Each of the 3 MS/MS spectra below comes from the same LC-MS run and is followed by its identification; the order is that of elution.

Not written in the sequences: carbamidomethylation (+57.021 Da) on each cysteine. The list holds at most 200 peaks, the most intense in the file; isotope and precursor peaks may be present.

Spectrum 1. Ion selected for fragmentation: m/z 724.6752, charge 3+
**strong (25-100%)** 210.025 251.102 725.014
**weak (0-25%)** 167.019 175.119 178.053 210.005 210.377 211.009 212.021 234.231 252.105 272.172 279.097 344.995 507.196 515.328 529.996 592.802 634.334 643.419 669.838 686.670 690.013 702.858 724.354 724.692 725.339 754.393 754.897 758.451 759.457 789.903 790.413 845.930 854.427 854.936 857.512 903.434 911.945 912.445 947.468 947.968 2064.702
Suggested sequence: DYADEAAVASDNAVDKVQLR and a sodium ion in place of a proton (+21.982 Da), position not fixed by the fragments [fairly high]
Peaks accounted for:
- 175.119: y1
- 515.328: y4
- 643.419: y5
- 758.451: y6
- 857.512: y7
- 754.393: y14++
- 789.903: y15++
- 854.427: y16++
- 911.945: y17++
- 947.468: y18++
- 279.097: b2
- 845.930: y16-NH3++
- 903.434: y17-NH3++
- 251.102: a2
- 252.105: a2 isotope
- 754.897: y14++ isotope
- 759.457: y6 isotope
- 912.445: y17++ isotope
- 947.968: y18++ isotope

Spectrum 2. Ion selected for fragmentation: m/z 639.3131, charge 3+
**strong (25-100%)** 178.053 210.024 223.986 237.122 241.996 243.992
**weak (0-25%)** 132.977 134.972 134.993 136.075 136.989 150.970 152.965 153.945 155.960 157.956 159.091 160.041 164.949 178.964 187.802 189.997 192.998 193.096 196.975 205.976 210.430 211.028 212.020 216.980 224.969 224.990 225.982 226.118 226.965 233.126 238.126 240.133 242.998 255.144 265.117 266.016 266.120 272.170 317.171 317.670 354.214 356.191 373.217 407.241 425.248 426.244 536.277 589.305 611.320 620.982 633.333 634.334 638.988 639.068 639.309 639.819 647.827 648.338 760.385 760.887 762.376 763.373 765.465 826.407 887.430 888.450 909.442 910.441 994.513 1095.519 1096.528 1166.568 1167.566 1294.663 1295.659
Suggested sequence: TYMPQKAWFEPYTPR at M+1 [high]
Elemental formula: C91H127N21O23S
Peaks accounted for:
- 272.170: y2
- 373.217: y3
- 536.277: y4
- 633.333: y5
- 317.171: y5++
- 762.376: y6
- 909.442: y7
- 1095.519: y8
- 1166.568: y9
- 1294.663: y10
- 647.827: y10++
- 760.385: y12++
- 265.117: b2
- 255.144: y2-NH3
- 356.191: y3-NH3
- 237.122: a2
- 354.214: internal PQK
- 425.248: internal PQKA
- 136.075: immonium Y
- 159.091: immonium W
- 238.126: a2 isotope
- 266.120: b2 isotope
- 317.670: y5++ isotope
- 634.334: y5 isotope
- 760.887: y12++ isotope
- 763.373: y6 isotope
- 910.441: y7 isotope
- 1096.528: y8 isotope
- 1167.566: y9 isotope
- 1295.659: y10 isotope

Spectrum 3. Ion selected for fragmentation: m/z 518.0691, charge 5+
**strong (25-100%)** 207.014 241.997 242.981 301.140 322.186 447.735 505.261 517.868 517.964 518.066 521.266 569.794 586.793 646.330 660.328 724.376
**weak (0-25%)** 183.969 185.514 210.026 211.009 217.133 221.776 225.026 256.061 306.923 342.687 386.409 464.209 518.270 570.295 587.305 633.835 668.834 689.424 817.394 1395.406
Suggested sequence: NARGERPLDYFKPFPGFRDFR at M+1 [fairly high]
Elemental formula: C120H173N35O30
Peaks accounted for:
- 322.186: y2
- 447.735: y7++
- 521.266: y8++
- 569.794: y9++
- 633.835: y10++
- 505.261: b9++
- 586.793: b10++
- 660.328: b11++
- 724.376: b12++
- 517.868: parent^5
- 518.066: parent^5 isotope
- 518.270: parent^5 2nd isotope
- 570.295: y9++ isotope

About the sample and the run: Species listed for the study: Leishmania tarentolae and Trypanosoma cruzi cruzi. The proteins underwent trypsin digestion. The mass spectrometer was Q Exactive.